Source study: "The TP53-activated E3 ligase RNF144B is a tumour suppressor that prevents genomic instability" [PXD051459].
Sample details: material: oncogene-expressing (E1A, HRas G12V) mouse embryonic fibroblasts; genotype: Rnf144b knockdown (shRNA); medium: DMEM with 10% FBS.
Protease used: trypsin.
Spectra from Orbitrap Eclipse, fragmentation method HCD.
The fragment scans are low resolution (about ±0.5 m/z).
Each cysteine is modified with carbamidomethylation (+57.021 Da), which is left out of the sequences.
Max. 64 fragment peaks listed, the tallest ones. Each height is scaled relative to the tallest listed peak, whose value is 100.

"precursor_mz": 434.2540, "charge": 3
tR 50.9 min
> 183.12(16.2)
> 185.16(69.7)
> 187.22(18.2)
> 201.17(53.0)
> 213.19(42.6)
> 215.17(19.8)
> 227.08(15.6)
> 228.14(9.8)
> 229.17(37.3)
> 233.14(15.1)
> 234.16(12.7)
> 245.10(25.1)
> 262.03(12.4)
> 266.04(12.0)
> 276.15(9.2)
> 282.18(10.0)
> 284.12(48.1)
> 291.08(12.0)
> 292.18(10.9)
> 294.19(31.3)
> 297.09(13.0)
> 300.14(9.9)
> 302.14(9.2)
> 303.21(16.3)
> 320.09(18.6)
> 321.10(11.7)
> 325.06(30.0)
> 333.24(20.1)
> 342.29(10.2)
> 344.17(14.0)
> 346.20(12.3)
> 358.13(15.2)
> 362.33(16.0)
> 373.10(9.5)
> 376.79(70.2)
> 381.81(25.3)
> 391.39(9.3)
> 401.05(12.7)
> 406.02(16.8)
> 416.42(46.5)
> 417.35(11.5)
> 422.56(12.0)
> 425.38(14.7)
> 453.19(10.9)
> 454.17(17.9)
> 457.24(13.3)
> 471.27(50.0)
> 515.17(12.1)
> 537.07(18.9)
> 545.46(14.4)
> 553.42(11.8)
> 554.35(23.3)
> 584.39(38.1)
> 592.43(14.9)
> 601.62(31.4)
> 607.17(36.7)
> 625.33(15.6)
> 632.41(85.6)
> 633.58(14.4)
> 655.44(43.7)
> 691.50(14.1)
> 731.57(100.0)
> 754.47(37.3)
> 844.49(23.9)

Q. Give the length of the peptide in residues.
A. Residues: 11.

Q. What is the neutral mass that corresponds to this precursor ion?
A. 1299.740 Da, from (m/z − 1.00728) × 3.

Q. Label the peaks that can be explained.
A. 731.57 is y6 | 632.41 is y5 | 201.17 is a2 | 416.42 is y3 | 229.17 is b2 | 601.62 is y10++ | 844.49 is y7 | 537.07 is y9++ | 303.21 is y2 | 545.46 is y4 | 633.58 is y5 isotope | 344.17 is b3 | 457.24 is b4 | 417.35 is y3 isotope

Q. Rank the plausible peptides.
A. VEDLIVSELRK
Estimated probability: 99%
Also possible: none

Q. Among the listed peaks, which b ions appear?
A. b2, b3 and b4.

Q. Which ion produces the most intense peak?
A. The signal at m/z 731.57 corresponds to y6, namely the last 6 residues (VSELRK), charge 1+.

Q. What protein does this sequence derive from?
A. Inositol monophosphatase 2 (Impa2, Q91UZ5), residues 63 to 73.